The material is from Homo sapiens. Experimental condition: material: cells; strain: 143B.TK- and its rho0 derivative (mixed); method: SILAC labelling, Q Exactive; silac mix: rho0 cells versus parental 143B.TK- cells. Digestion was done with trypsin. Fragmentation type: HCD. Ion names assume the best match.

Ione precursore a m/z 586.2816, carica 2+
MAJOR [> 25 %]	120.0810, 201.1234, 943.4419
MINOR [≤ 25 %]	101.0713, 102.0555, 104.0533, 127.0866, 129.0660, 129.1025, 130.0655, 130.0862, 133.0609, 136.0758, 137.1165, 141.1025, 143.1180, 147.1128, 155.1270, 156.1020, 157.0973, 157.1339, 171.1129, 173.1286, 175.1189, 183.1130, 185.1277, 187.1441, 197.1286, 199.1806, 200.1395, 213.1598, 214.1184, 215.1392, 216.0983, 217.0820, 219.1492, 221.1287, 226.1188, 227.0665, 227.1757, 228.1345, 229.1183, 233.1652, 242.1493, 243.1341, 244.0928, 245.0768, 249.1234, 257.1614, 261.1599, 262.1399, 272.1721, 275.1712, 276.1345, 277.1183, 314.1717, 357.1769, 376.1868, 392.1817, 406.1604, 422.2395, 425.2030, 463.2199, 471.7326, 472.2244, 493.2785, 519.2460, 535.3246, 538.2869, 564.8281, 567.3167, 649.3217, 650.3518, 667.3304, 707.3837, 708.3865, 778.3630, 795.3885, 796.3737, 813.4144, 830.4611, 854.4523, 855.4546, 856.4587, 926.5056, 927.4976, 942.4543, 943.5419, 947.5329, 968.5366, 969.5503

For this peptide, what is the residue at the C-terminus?
Residue: lysine (K).

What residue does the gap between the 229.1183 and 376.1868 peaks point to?
The gap amounts to 147.0685; the matching residue is phenylalanine (F) at residue mass 147.0684.

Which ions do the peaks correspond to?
[(102.0555, "Imm-E"), (120.0810, "Imm-F"), (129.1025, "y1-H2O"), (130.0862, "y1-NH3"), (136.0758, "Imm-Y"), (147.1128, "y1"), (201.1234, "a2"), (215.1392, "internal EI-CO"), (229.1183, "b2"), (233.1652, "internal IF-CO"), (243.1341, "internal EI"), (249.1234, "internal FQ(+0.98)-CO"), (261.1599, "internal IF"), (262.1399, "y2"), (277.1183, "internal FQ(+0.98)"), (376.1868, "b3"), (392.1817, "internal IYD"), (406.1604, "internal FQ(+0.98)E"), (425.2030, "y3"), (463.2199, "y7-H2O++"), (472.2244, "y7++"), (519.2460, "internal IFQ(+0.98)E"), (538.2869, "y4"), (649.3217, "y5-H2O"), (667.3304, "y5"), (778.3630, "y6-H2O"), (796.3737, "y6"), (943.4419, "y7")]

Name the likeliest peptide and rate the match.
DIFQ(+0.98)EIYDK - high, 99%

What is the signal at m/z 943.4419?
m/z: 943.4419 | Ion: y7 | Description: the last 7 residues (FQEIYDK), charge 1+

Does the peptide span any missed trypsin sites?
There are none.

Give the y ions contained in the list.
y1, y2, y3, y4, y5, y6 and y7.